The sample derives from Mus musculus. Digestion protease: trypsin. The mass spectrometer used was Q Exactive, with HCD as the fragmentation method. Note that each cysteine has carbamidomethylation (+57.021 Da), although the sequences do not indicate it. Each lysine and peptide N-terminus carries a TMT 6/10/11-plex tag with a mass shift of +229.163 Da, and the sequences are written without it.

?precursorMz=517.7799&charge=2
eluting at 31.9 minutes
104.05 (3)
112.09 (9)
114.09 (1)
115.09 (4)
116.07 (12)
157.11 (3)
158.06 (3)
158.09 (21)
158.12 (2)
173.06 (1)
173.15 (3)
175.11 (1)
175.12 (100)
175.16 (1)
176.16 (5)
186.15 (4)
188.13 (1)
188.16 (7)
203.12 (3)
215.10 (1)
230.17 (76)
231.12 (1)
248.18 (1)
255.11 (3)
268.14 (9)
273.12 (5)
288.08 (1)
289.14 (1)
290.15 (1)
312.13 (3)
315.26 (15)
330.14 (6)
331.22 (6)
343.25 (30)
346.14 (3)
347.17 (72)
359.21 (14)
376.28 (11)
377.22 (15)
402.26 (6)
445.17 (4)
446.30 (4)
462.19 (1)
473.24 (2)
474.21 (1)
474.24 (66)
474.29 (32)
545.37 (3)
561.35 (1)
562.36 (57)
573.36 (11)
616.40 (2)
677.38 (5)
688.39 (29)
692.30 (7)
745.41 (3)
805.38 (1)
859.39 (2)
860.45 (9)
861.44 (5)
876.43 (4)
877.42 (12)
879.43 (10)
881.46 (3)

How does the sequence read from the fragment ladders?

The precursor m/z of 517.7799 at charge 2+ translates to a neutral mass of 1033.545 Da.

y fragments, read from the C-terminus, starting with one water and one proton (19.018):
y1 175.12: +156.10 = R
y2 290.15: +115.03 = D
y3 347.17: +57.02 = G
y4 462.19: +115.02 = D
y6 692.30: +230.11 = a mass that would fit E + T, or M + V
What remains between the final y ion and the whole peptide (MH+)? 342.25 = L/I with the terminal +229.16

b series, reading in from the N-terminus, initial value a proton (1.007):
b1 343.25: +342.24 = L/I with the terminal +229.16
b2 474.29: +131.04 = M
b3 573.36: +99.07 = V
b4 688.39: +115.03 = D
b5 745.41: +57.02 = G
b6 860.45: +115.04 = D
How far from the last b ion to MH+ minus water? 156.09 = R

Record: peptide LMVDGDR, matched; mass 1033.543 Da, calculated. The steps do not tell L from I, so the letters chosen there are not shown by the ladders.

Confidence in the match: 99%
Matched peaks:
Imm-M 104.05
Imm-R-17 112.09
y1-18 157.11
y1-17 158.09
int(DG) 173.06
y1 175.12
int(MV-28) 203.12
int(VD) 215.10
tag ion 230.17
int(MV) 231.12
y2-17 273.12
int(DGD) 288.08
y2 290.15
a1 315.26
y3-17 330.14
b1 343.25
int(MVD) 346.14
y3 347.17
y4-17 445.17
a2 446.30
y4 462.19
b2 474.29
a3 545.37
b3 573.36
b4 688.39
y6 692.30
b5 745.41
b6 860.45